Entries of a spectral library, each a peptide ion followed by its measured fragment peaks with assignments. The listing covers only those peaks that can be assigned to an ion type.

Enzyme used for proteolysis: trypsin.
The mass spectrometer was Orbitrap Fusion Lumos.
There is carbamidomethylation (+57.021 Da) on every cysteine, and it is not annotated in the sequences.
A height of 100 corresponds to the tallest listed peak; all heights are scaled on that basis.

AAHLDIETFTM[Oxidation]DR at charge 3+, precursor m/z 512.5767
175.119 28 y1
209.103 5 internal AH
215.139 12 internal IE-CO
221.129 27 internal TF-CO
223.156 5 internal HL-CO
243.134 6 internal IE
249.124 8 internal TF
251.151 9 internal HL
254.630 5 b5++
262.130 7 b3-H2O
269.619 7 y4++
280.141 47 b3
290.147 13 y2
334.148 6 y5-H2O++
343.153 8 y5++
365.230 6 a4
366.178 18 internal HLD
373.184 17 y3-CH4SO
384.672 6 y6-H2O++
393.226 17 b4
437.183 25 y3
474.231 71 y4-CH4SO
479.260 7 internal HLDI
490.242 10 b5-H2O
508.252 98 b5
520.221 4 y4-H2O
538.230 100 y4
667.287 8 y5-H2O
685.298 42 y5
722.350 47 y6-CH4SO
750.377 34 b7
768.338 7 y6-H2O
786.345 34 y6
897.379 6 y7-H2O
Match probability: 99%

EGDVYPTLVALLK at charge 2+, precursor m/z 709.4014
129.102 46 y1-H2O
130.086 14 y1-NH3
136.075 62 imm. Y
147.112 27 y1
169.060 10 b2-H2O
260.196 8 y2
272.125 10 internal GDV
284.087 26 b3-H2O
294.181 9 internal PTL-H2O
302.098 37 b3
312.193 8 internal PTL
373.282 7 y3
397.281 7 internal LVAL
411.260 10 internal PTLV
427.788 7 y8++
444.318 11 y4
482.297 20 internal PTLVA
543.381 7 y5
595.378 20 internal PTLVAL
757.512 11 y7
854.569 100 y8
1017.628 37 y9
Match probability: 99%

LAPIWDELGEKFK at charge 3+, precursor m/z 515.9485
130.086 23 y1-NH3
147.113 55 y1
157.134 95 a2
159.092 59 imm. W
185.128 43 b2
294.182 28 y2
361.217 25 y6++
512.251 31 internal PIWD
567.781 54 y9-NH3++
576.293 53 y9++
608.340 76 y5
632.829 17 y10++
641.291 24 internal PIWDE
681.361 31 y11++
721.425 26 y6
850.458 26 y7
965.500 49 y8
1151.579 100 y9
Match probability: 99%

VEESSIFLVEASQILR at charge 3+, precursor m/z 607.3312
175.118 29 y1
185.164 10 internal LV-CO
201.088 4 internal EA
201.123 27 a2
213.159 8 internal LV
216.097 8 internal SQ
229.118 27 b2
288.202 13 y2
401.289 9 y3
529.346 9 y4
616.375 40 y5
627.296 14 b6-H2O
645.307 10 b6
687.413 58 y6
774.364 12 b7-H2O
792.375 17 b7
798.447 10 y7-H2O
816.453 100 y7
915.524 50 y8
1028.613 10 y9
Match probability: 99%